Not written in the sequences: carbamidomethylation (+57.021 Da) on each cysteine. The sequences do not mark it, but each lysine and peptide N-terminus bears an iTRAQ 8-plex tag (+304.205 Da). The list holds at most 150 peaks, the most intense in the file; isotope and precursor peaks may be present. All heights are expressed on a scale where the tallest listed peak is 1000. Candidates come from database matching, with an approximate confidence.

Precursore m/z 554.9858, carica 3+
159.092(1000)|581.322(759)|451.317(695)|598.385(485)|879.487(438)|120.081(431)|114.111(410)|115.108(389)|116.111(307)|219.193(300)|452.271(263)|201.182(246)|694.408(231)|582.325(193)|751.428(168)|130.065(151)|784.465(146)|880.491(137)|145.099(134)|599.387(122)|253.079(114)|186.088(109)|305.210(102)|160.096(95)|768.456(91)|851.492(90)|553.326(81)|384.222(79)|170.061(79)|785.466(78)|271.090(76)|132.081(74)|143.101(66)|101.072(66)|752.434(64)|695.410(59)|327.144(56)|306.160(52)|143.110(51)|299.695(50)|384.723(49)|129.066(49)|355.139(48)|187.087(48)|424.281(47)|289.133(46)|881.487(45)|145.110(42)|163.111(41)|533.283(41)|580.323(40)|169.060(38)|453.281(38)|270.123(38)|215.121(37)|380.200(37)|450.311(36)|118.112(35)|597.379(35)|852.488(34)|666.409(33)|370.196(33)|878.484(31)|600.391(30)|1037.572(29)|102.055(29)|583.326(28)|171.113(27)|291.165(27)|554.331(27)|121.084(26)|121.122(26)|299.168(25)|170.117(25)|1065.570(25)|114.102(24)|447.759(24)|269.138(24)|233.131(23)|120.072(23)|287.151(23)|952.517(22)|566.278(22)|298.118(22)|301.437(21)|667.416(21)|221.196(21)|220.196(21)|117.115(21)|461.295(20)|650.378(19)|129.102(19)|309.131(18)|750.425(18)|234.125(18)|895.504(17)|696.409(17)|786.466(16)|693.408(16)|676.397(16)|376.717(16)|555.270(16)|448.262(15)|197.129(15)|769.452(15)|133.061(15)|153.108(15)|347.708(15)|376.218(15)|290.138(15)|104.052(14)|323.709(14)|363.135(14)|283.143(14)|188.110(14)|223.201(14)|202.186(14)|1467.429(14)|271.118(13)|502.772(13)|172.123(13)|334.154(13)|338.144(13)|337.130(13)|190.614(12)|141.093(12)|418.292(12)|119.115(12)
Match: FEIGQWFK, probability 99%
Mods: only the fixed ones | Molecular formula: C67[13C]14H119N17[15N]2O18 | Theoretical neutral mass: 1661.9391 Da | Precursor error: -2.1 ppm | Intensity explained: 66% | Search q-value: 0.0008 | Protein's organism: Penaeus vannamei | Measured neutral mass: 1661.936 Da | Residues the ladder does not order: F1-E2
Annotated peaks:
mz,ion
159.092,W immonium
581.322,b(2)
451.317,y(1)
598.385,y(2)
879.487,b(5)
114.111,reporter
115.108,reporter
116.111,reporter
694.408,b(3)
582.325,b(2) 13C
751.428,b(4)
784.465,y(3)
880.491,b(5) 13C
599.387,y(2) 13C
186.088,internal GQ
305.210,cleaved tag
160.096,W immonium 13C
851.492,a(5)
553.326,a(2)
384.222,y(3)-17^2
785.466,y(3) 13C
101.072,Q immonium
752.434,b(4) 13C
695.410,b(3) 13C
306.160,internal WF-28
299.695,y(2)^2
384.723,y(3)-17^2 13C
424.281,a(1)
881.487,b(5) 13C2
118.112,reporter
852.488,a(5) 13C
666.409,a(3)
600.391,y(2) 13C2
1037.572,a(6)
102.055,E immonium
583.326,b(2) 13C2
171.113,internal IG
554.331,a(2) 13C
121.122,reporter
1065.570,b(6)
114.102,reporter
952.517,y(5)-17
667.416,a(3) 13C
117.115,reporter
895.504,y(4)-17
696.409,b(3) 13C2
786.466,y(3) 13C2
676.397,b(3)-18
334.154,internal WF
119.115,reporter

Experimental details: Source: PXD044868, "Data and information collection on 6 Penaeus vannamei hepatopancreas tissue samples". The specimen is from Penaeus vannamei. Enzymatic digestion was performed using trypsin. Analysis was carried out on Q Exactive HF.